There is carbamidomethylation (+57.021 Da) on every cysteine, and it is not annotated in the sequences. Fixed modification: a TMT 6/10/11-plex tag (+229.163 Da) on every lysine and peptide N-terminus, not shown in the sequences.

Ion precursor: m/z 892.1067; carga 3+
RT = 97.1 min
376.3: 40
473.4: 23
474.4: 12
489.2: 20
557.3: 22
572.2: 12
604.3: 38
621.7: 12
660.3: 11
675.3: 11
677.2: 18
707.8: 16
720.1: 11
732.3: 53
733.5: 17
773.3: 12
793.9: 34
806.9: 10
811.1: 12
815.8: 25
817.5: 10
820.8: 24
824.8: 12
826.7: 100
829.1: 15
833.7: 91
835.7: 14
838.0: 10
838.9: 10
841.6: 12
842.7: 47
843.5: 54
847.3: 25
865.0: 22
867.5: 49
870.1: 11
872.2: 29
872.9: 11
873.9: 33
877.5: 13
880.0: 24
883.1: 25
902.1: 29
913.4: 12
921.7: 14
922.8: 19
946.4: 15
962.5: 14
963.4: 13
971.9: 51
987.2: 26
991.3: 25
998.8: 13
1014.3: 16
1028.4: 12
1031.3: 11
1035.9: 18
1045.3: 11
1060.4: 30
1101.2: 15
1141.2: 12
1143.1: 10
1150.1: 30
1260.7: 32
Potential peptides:
1. SLDDLESATVS[Phospho]DGELTGADLK (about even)
2. SLDDLES[Phospho]ATVSDGELTGADLK (less likely)
3. SLDDLESAT[Phospho]VSDGELTGADLK (less likely)
These differ only in where the modification sits.
Protein: Regulator of G-protein signaling 12 (RGS12, O14924) | Protein positions: 661-681 | Species: Homo sapiens | Observed mass: 2673.298 Da
Labelled peaks, assuming the first: y6 (833.7), y14 2+ (843.5), y5 (732.3), b16 2+ (971.9), y1 (376.3), y3 (604.3), b10 (1260.7), b20 2+ (1150.1), b8 (1060.4), b18-H3PO4 2+ (987.2), b14-H3PO4 2+ (815.8), b14 2+ (865.0), y2 (489.2), b18 2+ (1035.9), y5 isotope (733.5), y11 2+ (707.8), y7 (946.4), b20-H3PO4 2+ (1101.2), b15 2+ (921.7), b5 (773.3), b4 (660.3), y4 (675.3), y15-H3PO4 2+ (838.0)

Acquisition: Sample source (organism): Homo sapiens. Experimental condition: strain: HEK293T; material: cells; extract: phosphopeptide enrichment (Fe-NTA); fraction: 4. Digestion was done with trypsin. Acquisition details: instrument Orbitrap Fusion Lumos, fragmentation CID. The fragment scans are low resolution (about ±0.5 m/z).